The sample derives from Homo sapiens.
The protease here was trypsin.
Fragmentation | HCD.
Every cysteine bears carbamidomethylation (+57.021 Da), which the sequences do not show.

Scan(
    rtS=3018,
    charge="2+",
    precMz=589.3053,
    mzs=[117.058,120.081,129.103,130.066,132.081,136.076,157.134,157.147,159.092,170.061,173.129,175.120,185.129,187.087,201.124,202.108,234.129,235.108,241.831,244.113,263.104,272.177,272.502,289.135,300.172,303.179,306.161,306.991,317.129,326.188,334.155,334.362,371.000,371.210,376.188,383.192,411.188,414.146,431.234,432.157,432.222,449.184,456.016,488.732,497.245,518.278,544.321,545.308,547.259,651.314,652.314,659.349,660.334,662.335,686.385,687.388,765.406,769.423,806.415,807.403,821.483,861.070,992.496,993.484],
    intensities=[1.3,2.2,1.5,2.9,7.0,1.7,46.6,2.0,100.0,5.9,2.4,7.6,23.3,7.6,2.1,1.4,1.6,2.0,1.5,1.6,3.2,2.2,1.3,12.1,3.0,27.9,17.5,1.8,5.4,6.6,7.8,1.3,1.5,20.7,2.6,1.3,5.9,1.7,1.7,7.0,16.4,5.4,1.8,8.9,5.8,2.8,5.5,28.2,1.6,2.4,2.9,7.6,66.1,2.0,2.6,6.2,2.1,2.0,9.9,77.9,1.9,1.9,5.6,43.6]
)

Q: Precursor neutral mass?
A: 1176.596 Da, from (m/z − 1.00728) × 2.

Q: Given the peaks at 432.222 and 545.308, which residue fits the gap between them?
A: That is a gap of 113.086, so it matches leucine or isoleucine (L/I) (residue mass 113.084).

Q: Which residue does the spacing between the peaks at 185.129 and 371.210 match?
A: With a residue mass of 186.079, tryptophan (W) matches the gap of 186.081.

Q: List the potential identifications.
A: ALWFDLQ(deam)QR
How sure: 98%
Could also be: n/a

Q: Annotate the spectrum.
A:
159.092,W immonium
807.403,y6
660.334,y5
157.134,a2
993.484,y7
545.308,y4
303.179,y2
185.129,b2
371.210,b3
306.161,internal WF-CO
432.222,y3
488.732,y7-NH3(2+)
334.155,internal WF
175.120,y1
497.245,y7(2+)
449.184,internal WFD
263.104,internal FD
300.172,internal LW
518.278,b4
376.188,internal FDL
272.177,internal LW-CO
120.081,F immonium
235.108,internal FD-CO